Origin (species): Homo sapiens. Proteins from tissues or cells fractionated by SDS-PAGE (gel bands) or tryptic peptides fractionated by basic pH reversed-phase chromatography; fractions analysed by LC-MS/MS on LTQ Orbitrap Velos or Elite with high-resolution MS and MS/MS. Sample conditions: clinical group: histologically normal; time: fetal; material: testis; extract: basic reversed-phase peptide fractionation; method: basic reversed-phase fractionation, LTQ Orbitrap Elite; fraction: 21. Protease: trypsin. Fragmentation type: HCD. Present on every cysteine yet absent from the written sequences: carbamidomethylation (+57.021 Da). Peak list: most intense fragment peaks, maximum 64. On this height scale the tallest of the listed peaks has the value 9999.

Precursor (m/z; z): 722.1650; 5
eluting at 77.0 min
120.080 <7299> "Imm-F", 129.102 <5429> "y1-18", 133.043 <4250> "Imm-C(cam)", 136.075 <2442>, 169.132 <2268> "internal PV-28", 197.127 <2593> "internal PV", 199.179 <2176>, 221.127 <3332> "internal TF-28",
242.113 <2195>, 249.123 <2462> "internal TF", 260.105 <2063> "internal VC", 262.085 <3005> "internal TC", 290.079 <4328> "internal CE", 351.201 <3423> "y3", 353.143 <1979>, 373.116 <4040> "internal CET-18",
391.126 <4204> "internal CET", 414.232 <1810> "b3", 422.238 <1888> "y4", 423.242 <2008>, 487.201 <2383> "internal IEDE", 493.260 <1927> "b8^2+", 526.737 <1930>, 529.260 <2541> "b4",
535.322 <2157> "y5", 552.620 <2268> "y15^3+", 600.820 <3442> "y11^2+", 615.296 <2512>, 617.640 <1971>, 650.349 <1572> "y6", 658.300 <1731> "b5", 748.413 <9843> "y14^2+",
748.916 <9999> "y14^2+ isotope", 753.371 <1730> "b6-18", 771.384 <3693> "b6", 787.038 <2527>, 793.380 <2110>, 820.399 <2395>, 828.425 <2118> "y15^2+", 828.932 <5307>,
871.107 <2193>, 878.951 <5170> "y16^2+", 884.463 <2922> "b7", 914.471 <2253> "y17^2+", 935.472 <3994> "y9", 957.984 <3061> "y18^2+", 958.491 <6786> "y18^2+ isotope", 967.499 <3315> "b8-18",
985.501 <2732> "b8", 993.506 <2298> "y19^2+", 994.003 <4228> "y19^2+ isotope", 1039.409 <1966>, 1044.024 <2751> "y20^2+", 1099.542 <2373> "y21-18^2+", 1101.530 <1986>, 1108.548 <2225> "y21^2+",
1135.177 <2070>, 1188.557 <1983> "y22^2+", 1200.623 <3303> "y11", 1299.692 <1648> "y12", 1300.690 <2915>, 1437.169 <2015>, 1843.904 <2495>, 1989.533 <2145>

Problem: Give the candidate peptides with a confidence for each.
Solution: (carb)-KIEDELITFVCETASATCPVVHKDGIDLAGFK (confidence 99%)

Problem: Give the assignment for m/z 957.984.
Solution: The m/z 957.984 peak is y18^2+, meaning the last 18 residues (SATCPVVHKDGIDLAGFK), charge 2+.